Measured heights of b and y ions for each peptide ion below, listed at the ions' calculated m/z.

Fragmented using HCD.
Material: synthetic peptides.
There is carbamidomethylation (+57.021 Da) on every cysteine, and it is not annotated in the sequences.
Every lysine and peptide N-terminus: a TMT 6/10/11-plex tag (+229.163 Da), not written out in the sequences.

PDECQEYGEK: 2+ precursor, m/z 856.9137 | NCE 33
{1386.6045, 5} y(9)
{1337.5518, 17} b(9)
{1271.5775, 30} y(8)
{1208.5092, 7} b(8)
{1151.4877, 14} b(7)
{1142.5349, 18} y(7)
{988.4243, 36} b(6)
{982.5043, 11} y(6)
{859.3817, 17} b(5)
{854.4457, 17} y(5)
{731.3232, 10} b(4)
{725.4031, 41} y(4)
{571.2925, 30} b(3)
{562.3398, 37} y(3)
{505.3183, 11} y(2)
{442.2499, 100} b(2)
{376.2757, 67} y(1)

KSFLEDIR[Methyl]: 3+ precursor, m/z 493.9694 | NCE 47
{893.4727, 2} y(7)
{659.3723, 2} y(5)
{589.8447, 6} b(6)++
{587.4281, 1} b(1)
{546.2882, 1} y(4)
{532.3312, 4} b(5)++
{467.8099, 4} b(4)++
{417.2456, 2} y(3)
{411.2679, 13} b(3)++
{337.7337, 7} b(2)++
{302.2187, 100} y(2)
{294.2177, 3} b(1)++
{189.1346, 45} y(1)

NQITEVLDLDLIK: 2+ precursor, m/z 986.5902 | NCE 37
{1628.9672, 2} y(12)
{1596.9047, 5} b(12)
{1500.9086, 4} y(11)
{1483.8206, 8} b(11)
{1387.8246, 17} y(10)
{1370.7365, 29} b(10)
{1286.7769, 7} y(9)
{1255.7096, 7} b(9)
{1157.7343, 11} y(8)
{1142.6255, 37} b(8)
{1058.6659, 22} y(7)
{1027.5985, 18} b(7)
{945.5818, 21} y(6)
{914.5145, 46} b(6)
{830.5549, 38} y(5)
{815.4460, 65} b(5)
{717.4708, 19} y(4)
{686.4034, 24} b(4)
{602.4438, 76} y(3)
{585.3558, 51} b(3)
{489.3598, 34} y(2)
{472.2717, 83} b(2)
{376.2757, 100} y(1)
{344.2131, 42} b(1)

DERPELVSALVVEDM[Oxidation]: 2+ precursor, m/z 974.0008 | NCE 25
{1602.8043, 3} y(14)
{1537.8788, 5} b(12)
{1438.8103, 9} b(11)
{1339.7419, 4} b(10)
{1317.6606, 2} y(12)
{1226.6578, 5} b(9)
{1155.6207, 3} b(8)
{1068.5887, 6} b(7)
{969.5203, 2} b(6)
{891.4778, 100} b(14)++
{879.4128, 2} y(8)
{856.4362, 4} b(5)
{833.9643, 55} b(13)++
{792.3808, 1} y(7)
{769.4430, 56} b(12)++
{721.3437, 3} y(6)
{719.9088, 64} b(11)++
{670.3746, 28} b(10)++
{630.3409, 5} b(3)
{613.8326, 6} b(9)++
{608.2596, 6} y(5)
{578.3140, 3} b(8)++
{534.7980, 2} b(7)++
{509.1912, 19} y(4)
{474.2397, 3} b(2)
{410.1228, 10} y(3)
{345.1971, 30} b(1)
{281.0802, 23} y(2)
{166.0532, 8} y(1)

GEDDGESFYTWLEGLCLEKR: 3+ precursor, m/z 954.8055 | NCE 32
{1346.7664, 14} y(9)
{1344.6488, 13} b(19)++
{1330.5636, 13} b(10)
{1233.6823, 28} y(8)
{1229.5160, 12} b(9)
{1166.5776, 25} y(17)++
{1109.0642, 38} y(16)++
{1104.6396, 31} y(7)
{1066.4526, 30} b(8)
{1047.6182, 5} y(6)
{1016.0322, 13} y(14)++
{972.5162, 7} y(13)++
{934.5342, 44} y(5)
{919.3842, 32} b(7)
{898.9820, 11} y(12)++
{832.3522, 24} b(6)
{774.5035, 5} y(4)
{766.9265, 21} y(10)++
{703.3096, 6} b(5)
{673.8868, 18} y(9)++
{661.4194, 8} y(3)
{646.2881, 89} b(4)
{617.3448, 16} y(8)++
{552.8235, 100} y(7)++
{532.3768, 15} y(2)
{531.2612, 66} b(3)
{524.3127, 7} y(6)++
{467.7707, 10} y(5)++
{416.2343, 16} b(2)
{387.7554, 5} y(4)++
{287.1917, 7} b(1)
{266.6920, 91} y(2)++
{175.1190, 37} y(1)

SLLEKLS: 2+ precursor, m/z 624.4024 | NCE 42
{931.6025, 23} y(6)
{818.5185, 39} y(5)
{705.4344, 32} y(4)
{672.4130, 98} b(4)
{576.3918, 54} y(3)
{571.8811, 37} b(6)++
{543.3704, 75} b(3)
{515.3391, 74} b(5)++
{430.2863, 100} b(2)
{317.2022, 96} b(1)

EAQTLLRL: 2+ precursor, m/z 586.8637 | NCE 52
{814.5145, 5} y(7)
{772.4402, 6} b(5)
{659.3562, 53} b(4)
{558.3085, 100} b(3)
{514.3712, 6} y(4)
{430.2499, 68} b(2)
{401.2871, 15} y(3)
{359.2128, 64} b(1)
{288.2030, 24} y(2)
{132.1019, 3} y(1)

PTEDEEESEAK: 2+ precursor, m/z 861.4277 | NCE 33
{1395.6324, 7} y(10)
{1346.5797, 14} b(10)
{1294.5848, 11} y(9)
{1275.5426, 30} b(9)
{1165.5422, 22} y(8)
{1146.5000, 10} b(8)
{1059.4680, 31} b(7)
{1050.5153, 63} y(7)
{930.4254, 28} b(6)
{921.4727, 24} y(6)
{801.3828, 25} b(5)
{792.4301, 37} y(5)
{672.3402, 100} b(4)
{663.3875, 51} y(4)
{576.3555, 16} y(3)
{557.3132, 36} b(3)
{447.3128, 72} y(2)
{428.2707, 16} b(2)
{376.2757, 56} y(1)

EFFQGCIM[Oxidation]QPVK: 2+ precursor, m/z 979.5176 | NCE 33
{1582.7595, 3} b(11)
{1452.7540, 3} y(10)
{1386.6383, 9} b(9)
{1305.6857, 4} y(9)
{1258.5798, 5} b(8)
{1177.6271, 13} y(8)
{1111.5444, 19} b(7)
{998.4603, 23} b(6)
{960.5750, 4} y(6)
{847.4909, 11} y(5)
{838.4297, 12} b(5)
{781.4082, 33} b(4)
{700.4555, 15} y(4)
{653.3496, 26} b(3)
{572.3969, 100} y(3)
{506.2812, 29} b(2)
{475.3441, 4} y(2)
{376.2757, 69} y(1)
{359.2128, 37} b(1)

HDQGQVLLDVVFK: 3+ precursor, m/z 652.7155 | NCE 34
{1235.6582, 4} b(9)
{1062.6760, 3} y(7)
{1007.5472, 7} b(7)
{949.5920, 11} y(6)
{894.4631, 16} b(6)
{836.5079, 24} y(5)
{795.3947, 19} b(5)
{721.4810, 12} y(4)
{667.8669, 2} b(10)++
{667.3361, 4} b(4)
{622.4125, 51} y(3)
{618.3327, 58} b(9)++
{610.3146, 6} b(3)
{560.8193, 8} b(8)++
{523.3442, 78} y(2)
{504.2772, 36} b(7)++
{482.2561, 5} b(2)
{447.7352, 100} b(6)++
{398.2010, 88} b(5)++
{376.2757, 32} y(1)
{367.2291, 2} b(1)
{334.1717, 3} b(4)++
{305.6609, 2} b(3)++

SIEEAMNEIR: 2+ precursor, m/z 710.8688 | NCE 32
{1246.6187, 16} b(9)
{1133.5345, 67} b(8)
{1104.5354, 16} y(9)
{1004.4920, 30} b(7)
{991.4513, 24} y(8)
{890.4491, 37} b(6)
{862.4088, 25} y(7)
{759.4086, 46} b(5)
{733.3661, 29} y(6)
{688.3715, 45} b(4)
{662.3290, 6} y(5)
{559.3289, 23} b(3)
{430.2863, 16} b(2)
{317.2022, 31} b(1)
{288.2030, 100} y(2)
{175.1190, 55} y(1)

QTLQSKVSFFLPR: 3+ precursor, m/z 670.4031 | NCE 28
{918.0452, 12} b(12)++
{869.5188, 100} b(11)++
{865.4930, 10} y(7)
{826.4903, 45} y(12)++
{812.9768, 58} b(10)++
{775.9664, 16} y(11)++
{766.4246, 20} y(6)
{739.4426, 40} b(9)++
{719.4244, 24} y(10)++
{679.3926, 10} y(5)
{665.9084, 35} b(8)++
{655.3951, 55} y(9)++
{622.3923, 60} b(7)++
{572.8582, 63} b(6)++
{572.3605, 17} b(3)
{459.2765, 18} b(2)
{385.2558, 11} y(3)
{358.2288, 57} b(1)
{272.1717, 37} y(2)
{175.1190, 34} y(1)
{120.0811, 13} imm(F)